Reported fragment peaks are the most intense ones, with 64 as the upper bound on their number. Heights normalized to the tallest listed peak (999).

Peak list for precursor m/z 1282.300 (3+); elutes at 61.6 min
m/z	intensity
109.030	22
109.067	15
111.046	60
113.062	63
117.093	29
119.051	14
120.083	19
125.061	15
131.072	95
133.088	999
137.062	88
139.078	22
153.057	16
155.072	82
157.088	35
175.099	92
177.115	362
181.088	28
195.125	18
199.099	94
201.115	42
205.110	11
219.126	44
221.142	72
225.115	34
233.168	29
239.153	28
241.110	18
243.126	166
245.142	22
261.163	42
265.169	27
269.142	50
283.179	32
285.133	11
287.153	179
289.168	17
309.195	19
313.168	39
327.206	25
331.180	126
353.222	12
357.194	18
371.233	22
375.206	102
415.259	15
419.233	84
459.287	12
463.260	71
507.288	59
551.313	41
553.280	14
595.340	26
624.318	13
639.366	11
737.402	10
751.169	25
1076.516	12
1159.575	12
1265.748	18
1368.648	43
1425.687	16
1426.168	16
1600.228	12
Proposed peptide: FLLGNTSDFNPTTDAVAYDKLSEADQYMLATYNR
Confidence: high
Runners-up: none
PTMs: none
Formula: C170H254N42O58S
Monoisotopic mass: 3843.7938 Da
Share of listed intensity explained: 5%
Stretches of unproven order: F1-L2, L3-F9, N10-V16, A17-D25, Q26-M28, T31-Y32, N33-R34
Assigned peaks: 289.17 = y2, 553.28 = y4, 624.32 = y5, 737.40 = y6, 1159.58 = y9, 1076.52 = y18++, 1425.69 = y25++, 261.16 = b2, 233.17 = a2, 120.08 = immonium F

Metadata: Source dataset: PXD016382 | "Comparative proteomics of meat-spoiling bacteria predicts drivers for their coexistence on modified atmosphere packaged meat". Experimental condition: material: bacterial cells; medium: meat simulation medium; time: exponential growth phase. Protease used: trypsin. The peptide ions were fragmented by HCD; the mass spectrometer was Q Exactive HF-X.